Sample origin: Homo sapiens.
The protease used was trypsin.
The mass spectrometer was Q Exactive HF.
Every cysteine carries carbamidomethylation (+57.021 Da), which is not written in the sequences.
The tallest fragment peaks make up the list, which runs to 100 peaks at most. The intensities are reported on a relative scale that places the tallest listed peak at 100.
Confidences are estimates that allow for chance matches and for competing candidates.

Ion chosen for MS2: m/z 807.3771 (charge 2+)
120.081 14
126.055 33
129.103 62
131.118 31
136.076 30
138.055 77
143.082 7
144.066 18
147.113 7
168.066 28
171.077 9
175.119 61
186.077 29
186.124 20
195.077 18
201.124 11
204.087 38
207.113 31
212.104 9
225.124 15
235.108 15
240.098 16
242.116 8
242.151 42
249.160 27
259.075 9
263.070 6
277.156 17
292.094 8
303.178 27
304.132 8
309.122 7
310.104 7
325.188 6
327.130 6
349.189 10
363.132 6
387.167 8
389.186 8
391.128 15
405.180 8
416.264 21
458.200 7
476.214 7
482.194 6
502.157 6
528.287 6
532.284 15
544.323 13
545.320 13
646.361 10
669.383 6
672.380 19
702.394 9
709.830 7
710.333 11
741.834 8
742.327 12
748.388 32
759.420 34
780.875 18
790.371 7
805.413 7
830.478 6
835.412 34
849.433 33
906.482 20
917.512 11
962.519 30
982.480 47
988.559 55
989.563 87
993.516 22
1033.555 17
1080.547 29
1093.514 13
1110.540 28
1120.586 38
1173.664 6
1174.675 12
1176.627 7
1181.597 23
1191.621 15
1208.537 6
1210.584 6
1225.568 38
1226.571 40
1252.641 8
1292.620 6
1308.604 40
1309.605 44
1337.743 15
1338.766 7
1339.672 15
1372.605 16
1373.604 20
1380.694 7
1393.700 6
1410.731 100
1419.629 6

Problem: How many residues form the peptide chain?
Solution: 12 residues in total.

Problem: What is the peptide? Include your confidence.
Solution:
1) IQM[+15.9949]DQFM[+31.9898]QQLQR	fairly confident

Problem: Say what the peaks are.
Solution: 175.12 = y1 | 303.18 = y2 | 416.26 = y3 | 544.32 = y4 | 672.38 = y5 | 835.41 = y6 | 982.48 = y7 | 1110.54 = y8 | 1225.57 = y9 | 1372.61 = y10 | 242.15 = b2 | 389.19 = b3 | 1093.51 = y8-NH3 | 1208.54 = y9-NH3 | 1308.60 = y10-CH4SO | 741.83 = y11-H2O++ | 742.33 = y11-NH3++ | 225.12 = b2-NH3 | 325.19 = b3-CH4SO | 391.13 = internal-QM[+15.9949]D | 120.08 = Imm-F | 1226.57 = y9 isotope | 1309.61 = y10-CH4SO isotope | 1373.60 = y10 isotope

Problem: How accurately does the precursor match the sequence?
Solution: The m/z calculates to 807.3742, so the error is +3.6 ppm.

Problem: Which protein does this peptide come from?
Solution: Laminin subunit gamma-2 (LAMC2, Q13753), residues 618 to 629.

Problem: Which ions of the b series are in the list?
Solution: b2 and b3.